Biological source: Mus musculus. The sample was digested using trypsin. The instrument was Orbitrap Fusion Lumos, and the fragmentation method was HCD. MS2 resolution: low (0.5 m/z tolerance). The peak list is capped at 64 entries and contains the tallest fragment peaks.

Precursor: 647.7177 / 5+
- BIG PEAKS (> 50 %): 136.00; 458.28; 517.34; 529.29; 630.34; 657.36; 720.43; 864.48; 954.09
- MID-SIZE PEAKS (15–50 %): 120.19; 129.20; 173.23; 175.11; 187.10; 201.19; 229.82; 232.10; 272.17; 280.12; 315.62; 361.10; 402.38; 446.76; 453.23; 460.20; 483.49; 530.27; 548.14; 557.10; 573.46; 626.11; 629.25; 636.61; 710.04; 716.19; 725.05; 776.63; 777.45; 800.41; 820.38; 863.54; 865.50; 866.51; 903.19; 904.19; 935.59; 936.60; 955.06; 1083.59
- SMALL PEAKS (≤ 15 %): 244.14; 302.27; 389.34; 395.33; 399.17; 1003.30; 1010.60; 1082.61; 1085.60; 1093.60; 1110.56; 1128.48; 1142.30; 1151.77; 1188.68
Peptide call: RDTSLFPFEKEGPHYTPPISNYQAPEGR via the M+1 peak
Chance of being right: 35%
Runners-up: RDTSLFPFEKEGPHYTPPISN(+0.98)YQAPEGR (35%)
Deamidation and a 13C precursor both add about 1 Da.
Assigned peaks (best match): 175.11 (y1) | 232.10 (y2) | 458.28 (y4) | 229.82 (y4++) | 529.29 (y5) | 657.36 (y6) | 820.38 (y7) | 272.17 (b2) | 187.10 (b3++) | 460.20 (b4) | 573.46 (b5) | 720.43 (b6) | 1093.60 (b9) | 548.14 (b14+++) | 903.19 (b15++) | 800.41 (b7-NH3) | 129.20 (a1) | 244.14 (a2) | 361.10 (y3 or b6++) | 120.19 (imm F) | 136.00 (imm Y) | 530.27 (y5 isotope)